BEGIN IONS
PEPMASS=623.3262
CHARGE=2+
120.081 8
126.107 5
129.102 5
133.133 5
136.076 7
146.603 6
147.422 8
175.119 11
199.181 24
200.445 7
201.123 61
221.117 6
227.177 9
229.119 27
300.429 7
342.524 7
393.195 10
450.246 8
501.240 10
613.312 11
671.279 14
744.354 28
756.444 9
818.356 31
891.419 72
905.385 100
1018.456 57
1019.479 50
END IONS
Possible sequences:
1. LLQFMYFQR [0.99]
Formula: C60H88N14O13S
Calculated monoisotopic mass: 1244.6376 Da
Precursor mass error: +0.2 ppm
Explained intensity: 38%
Backbone bonds with an ion: 6 of 8
Interpreted peaks: 891.419 y6 | 1019.479 y7 | 744.354 y5 | 199.181 a2 | 613.312 y4 | 175.119 y1 | 227.177 b2 | 120.081 immonium F | 450.246 y3 | 136.076 immonium Y

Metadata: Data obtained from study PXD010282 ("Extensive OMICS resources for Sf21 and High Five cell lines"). Species in the dataset: Spodoptera frugiperda and Trichoplusia ni. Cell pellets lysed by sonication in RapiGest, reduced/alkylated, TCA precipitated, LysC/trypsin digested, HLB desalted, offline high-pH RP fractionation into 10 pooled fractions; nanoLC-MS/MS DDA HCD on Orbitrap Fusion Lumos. Sample details: strain: High Five; material: cells; extract: tryptic peptides, high pH reversed-phase prefractionated; method: MaxQuant Andromeda peak list, HCD FTMS. Proteins were proteolysed with trypsin. Where isotope peaks gave a fragment's charge, it was converted to its singly charged m/z.